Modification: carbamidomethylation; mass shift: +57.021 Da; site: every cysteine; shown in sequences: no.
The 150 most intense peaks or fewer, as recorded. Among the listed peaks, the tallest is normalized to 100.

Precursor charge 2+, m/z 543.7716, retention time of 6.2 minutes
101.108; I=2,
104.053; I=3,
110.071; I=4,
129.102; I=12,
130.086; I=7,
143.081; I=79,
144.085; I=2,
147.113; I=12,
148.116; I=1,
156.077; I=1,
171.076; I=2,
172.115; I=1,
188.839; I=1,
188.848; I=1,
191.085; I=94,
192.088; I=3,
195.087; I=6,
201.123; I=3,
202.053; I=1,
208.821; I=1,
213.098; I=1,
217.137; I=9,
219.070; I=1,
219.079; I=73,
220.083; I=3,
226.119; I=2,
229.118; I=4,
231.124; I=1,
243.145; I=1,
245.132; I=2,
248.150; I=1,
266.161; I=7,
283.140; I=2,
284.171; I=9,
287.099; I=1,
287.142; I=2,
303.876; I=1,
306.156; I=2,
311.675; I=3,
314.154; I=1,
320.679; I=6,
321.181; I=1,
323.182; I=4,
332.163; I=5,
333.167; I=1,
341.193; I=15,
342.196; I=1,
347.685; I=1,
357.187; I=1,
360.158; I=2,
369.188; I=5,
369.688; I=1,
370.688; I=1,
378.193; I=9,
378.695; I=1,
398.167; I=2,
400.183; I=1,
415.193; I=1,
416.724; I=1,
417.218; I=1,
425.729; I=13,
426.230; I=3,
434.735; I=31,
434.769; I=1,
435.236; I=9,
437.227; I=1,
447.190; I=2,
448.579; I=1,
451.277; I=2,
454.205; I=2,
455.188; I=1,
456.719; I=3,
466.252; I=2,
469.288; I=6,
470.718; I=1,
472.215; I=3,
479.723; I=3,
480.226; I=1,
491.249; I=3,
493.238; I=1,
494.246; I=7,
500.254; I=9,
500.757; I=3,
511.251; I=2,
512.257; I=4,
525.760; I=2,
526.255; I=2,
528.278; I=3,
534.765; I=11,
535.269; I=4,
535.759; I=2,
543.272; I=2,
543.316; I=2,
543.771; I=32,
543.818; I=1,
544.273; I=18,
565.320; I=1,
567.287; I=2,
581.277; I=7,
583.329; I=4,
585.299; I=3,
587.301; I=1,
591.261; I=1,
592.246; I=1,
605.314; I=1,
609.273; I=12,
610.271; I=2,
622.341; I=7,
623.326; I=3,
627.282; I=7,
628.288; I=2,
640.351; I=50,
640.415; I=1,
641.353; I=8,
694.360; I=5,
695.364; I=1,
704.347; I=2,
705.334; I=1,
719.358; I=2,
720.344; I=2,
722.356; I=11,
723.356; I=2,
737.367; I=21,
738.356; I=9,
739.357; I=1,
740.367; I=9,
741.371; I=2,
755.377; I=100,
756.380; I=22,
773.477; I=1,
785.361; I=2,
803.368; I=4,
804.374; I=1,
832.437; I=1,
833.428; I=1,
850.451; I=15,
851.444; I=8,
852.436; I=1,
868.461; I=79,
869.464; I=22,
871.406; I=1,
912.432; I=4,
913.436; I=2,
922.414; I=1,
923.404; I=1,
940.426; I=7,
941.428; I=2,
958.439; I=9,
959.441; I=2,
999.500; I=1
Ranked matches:
1) SMIDGNKGHK [very high, 99%]
Modified residues: none
Elemental formula: C44H75N15O15S
Precursor mass error: -0.1 ppm
Backbone bonds with an ion: 9 of 9
Protein: Voltage-dependent calcium channel subunit alpha-2/delta-2 (CACNA2D2, Q9NY47)
Residues: 595-604
Taxon: Homo sapiens
Measured neutral mass: 1085.529 Da
What each peak is: 101.108 = imm. K | 104.053 = imm. M | 110.071 = imm. H | 129.102 = y1-H2O | 130.086 = y1-NH3 | 147.113 = y1 | 148.116 = y1 M+1 | 191.085 = a2 | 192.088 = a2 M+1 | 195.087 = int GH | 201.123 = int ID-CO | 217.137 = int MI-CO | 219.079 = b2 | 220.083 = b2 M+1 | 229.118 = int ID | 243.145 = int NK | 245.132 = int MI | 266.161 = y2-H2O | 284.171 = y2 | 287.099 = int DGN | 314.154 = b3-H2O | 320.679 = y6^2 | 321.181 = y6^2 M+1 | 323.182 = y3-H2O | 332.163 = b3 | 333.167 = b3 M+1 | 341.193 = y3 | 342.196 = y3 M+1 | 357.187 = int GNKG | 360.158 = int MID | 369.188 = y7-H2O^2 | 369.688 = y7-H2O^2 M+1 | 378.193 = y7^2 | 378.695 = y7^2 M+1 | 400.183 = int IDGN | 415.193 = int DGNK | 425.729 = y8-H2O^2 | 426.230 = y8-H2O^2 M+1 | 434.735 = y8^2 | 435.236 = y8^2 M+1 | 437.227 = int NKGH | 447.190 = b4 | 451.277 = y4-H2O | 469.288 = y4 | 470.718 = b9^2 | 491.249 = y9-H2O^2 | 500.254 = y9^2 | 500.757 = y9^2 M+1 | 534.765 = prec-H2O^2 | 535.269 = prec-H2O^2 M+1 | 543.771 = prec^2 | 544.273 = prec^2 M+1 | 583.329 = y5 | 623.326 = y6-NH3 | 640.351 = y6 | 641.353 = y6 M+1 | 737.367 = y7-H2O | 738.356 = y7-NH3 | 739.357 = y7-NH3 M+1 | 755.377 = y7 | 756.380 = y7 M+1 | 785.361 = b8-H2O | 803.368 = b8 | 804.374 = b8 M+1 | 850.451 = y8-H2O | 868.461 = y8 | 869.464 = y8 M+1 | 912.432 = a9 | 913.436 = a9 M+1 | 922.414 = b9-H2O | 923.404 = b9-NH3 | 940.426 = b9 | 941.428 = b9 M+1 | 999.500 = y9

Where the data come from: This sample is of Homo sapiens origin. Sample details: material: right atrium biopsy; clinical group: mitral valve regurgitation; fraction: 1. Peptides were generated by digestion with trypsin. The peptide ions were fragmented by HCD; the mass spectrometer was Q Exactive.